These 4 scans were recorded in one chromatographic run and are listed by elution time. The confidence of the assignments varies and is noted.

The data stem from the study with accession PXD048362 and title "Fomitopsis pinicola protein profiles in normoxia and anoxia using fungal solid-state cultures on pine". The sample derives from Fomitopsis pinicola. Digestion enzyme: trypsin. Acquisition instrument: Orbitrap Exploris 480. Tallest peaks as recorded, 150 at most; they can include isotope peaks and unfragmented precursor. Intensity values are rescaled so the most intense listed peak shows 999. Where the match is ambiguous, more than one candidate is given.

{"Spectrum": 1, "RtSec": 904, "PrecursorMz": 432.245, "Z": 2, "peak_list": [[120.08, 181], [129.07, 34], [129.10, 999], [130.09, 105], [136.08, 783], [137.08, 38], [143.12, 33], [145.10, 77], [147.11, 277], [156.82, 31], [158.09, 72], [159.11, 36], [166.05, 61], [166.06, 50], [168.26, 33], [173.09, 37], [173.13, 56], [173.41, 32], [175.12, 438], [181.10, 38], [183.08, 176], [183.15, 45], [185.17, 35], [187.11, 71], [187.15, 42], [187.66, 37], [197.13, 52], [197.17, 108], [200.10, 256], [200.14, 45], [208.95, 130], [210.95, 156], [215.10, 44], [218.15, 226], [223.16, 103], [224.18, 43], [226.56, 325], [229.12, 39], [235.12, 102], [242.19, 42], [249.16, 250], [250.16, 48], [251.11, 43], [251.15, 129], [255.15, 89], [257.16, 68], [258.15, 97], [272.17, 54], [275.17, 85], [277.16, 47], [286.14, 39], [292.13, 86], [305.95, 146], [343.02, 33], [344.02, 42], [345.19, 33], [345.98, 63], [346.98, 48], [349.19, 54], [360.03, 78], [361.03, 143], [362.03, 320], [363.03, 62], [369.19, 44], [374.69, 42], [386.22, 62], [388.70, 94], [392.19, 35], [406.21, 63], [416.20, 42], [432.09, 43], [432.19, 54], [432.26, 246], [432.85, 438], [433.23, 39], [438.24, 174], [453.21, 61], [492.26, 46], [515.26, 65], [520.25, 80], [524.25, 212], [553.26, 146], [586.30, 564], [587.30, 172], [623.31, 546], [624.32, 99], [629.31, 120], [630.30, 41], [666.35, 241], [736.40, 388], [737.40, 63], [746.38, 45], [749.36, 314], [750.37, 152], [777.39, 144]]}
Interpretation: no confident match
Measured neutral mass: 862.475 Da

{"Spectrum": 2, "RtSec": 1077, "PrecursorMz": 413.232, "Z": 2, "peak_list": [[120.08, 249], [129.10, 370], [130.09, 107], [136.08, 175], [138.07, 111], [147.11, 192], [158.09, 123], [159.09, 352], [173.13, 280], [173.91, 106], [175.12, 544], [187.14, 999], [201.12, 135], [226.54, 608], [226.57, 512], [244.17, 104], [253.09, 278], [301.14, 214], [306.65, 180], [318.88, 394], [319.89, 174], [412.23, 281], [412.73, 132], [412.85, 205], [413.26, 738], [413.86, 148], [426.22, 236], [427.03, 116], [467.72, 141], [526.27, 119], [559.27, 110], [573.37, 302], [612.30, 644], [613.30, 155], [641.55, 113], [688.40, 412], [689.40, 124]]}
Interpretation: HDLTLAR 65%
Measured neutral mass: 824.449 Da
What each peak is: y1 (175.12) | y6 (688.40) | y5 (573.37) | b2 (253.09) | y6 M+1 (689.40) | y1-NH3 (158.09)

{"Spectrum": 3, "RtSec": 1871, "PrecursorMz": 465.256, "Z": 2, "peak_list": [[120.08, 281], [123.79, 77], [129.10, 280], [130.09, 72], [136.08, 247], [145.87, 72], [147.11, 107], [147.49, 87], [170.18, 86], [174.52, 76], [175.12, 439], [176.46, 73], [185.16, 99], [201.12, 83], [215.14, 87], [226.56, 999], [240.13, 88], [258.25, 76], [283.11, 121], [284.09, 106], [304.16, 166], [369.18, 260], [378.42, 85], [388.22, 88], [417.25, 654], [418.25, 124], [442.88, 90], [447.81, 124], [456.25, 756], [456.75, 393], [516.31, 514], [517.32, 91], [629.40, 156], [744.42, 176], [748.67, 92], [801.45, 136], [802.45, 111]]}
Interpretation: QGDLVLER 99%
Formula: C39H68N12O14
Intensity explained: 52%
Source protein: MoaB/Mog domain-containing protein (FOMPIDRAFT_1037312, S8E1X7)
Measured neutral mass: 928.497 Da
What each peak is: p-H2O 2+ (456.25) | y3 (417.25) | y4 (516.31) | y1 (175.12) | p-H2O 2+ M+1 (456.75) | y6 (744.42) | y2 (304.16) | y5 (629.40) | y7 (801.45) | y3 M+1 (418.25) | b3-H2O (283.11) | y7 M+1 (802.45) | b3-NH3 (284.09) | y4 M+1 (517.32)

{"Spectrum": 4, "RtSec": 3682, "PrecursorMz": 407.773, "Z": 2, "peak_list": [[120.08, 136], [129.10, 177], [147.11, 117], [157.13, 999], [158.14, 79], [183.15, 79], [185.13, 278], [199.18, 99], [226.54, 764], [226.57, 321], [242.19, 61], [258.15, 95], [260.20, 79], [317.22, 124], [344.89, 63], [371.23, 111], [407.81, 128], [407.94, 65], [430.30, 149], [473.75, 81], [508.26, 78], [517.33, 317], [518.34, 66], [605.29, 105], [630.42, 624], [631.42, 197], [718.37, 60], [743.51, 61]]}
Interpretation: ALLSLGLK 99%
Formula: C38H71N9O10
Intensity explained: 64%
Measured neutral mass: 813.531 Da
What each peak is: a2 (157.13) | y6 (630.42) | y5 (517.33) | b2 (185.13) | y6 M+1 (631.42) | y1-H2O (129.10) | y4 (430.30) | y3 (317.22) | y1 (147.11) | internal LSLG (371.23) | internal SLG (258.15) | y2 (260.20) | a2 M+1 (158.14) | y5 M+1 (518.34) | y7 (743.51) | y2-H2O (242.19)